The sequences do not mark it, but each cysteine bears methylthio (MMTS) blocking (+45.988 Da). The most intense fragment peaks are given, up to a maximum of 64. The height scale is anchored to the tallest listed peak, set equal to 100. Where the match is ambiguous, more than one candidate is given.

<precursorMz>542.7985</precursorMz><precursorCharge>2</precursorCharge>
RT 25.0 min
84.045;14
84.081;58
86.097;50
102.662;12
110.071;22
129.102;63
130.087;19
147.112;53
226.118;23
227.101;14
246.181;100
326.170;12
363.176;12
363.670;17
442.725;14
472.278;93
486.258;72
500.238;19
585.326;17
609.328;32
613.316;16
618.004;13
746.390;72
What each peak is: y1 = 147.11 | y2 = 246.18 | y4 = 472.28 | y5 = 609.33 | y6 = 746.39 | y8(2+) = 486.26 | b5 = 613.32 | y1-18 = 129.10 | y1-17 = 130.09 | a5 = 585.33 | int(PQ) = 226.12 | int(PE) = 227.10 | int(PEV) = 326.17 | int(PQH) = 363.18 | E-18 immonium = 84.05 | K-17 immonium = 84.08 | L/I immonium = 86.10 | H immonium = 110.07
Putative peptide: LPQHHPEVK - 99%
Mods: none; Elemental formula: C49H77N15O13; Monoisotopic mass: 1083.5825 Da; Error: -0.1 ppm; Cleavages seen: 6 of 8; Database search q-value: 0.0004; Protein match: Protein SCM4 (SCM4, P32564); Location: 123-131; Stretches of unproven order: P2-Q3, P6-E7

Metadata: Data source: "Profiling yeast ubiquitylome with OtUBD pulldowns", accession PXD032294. The sample is from Saccharomyces cerevisiae. Recorded for this sample: material: whole cell lysate, affinity pulldown eluate; medium: YPD; time: mid-exponential phase. The digest was prepared with trypsin. Mass spectrometer used: Q Exactive.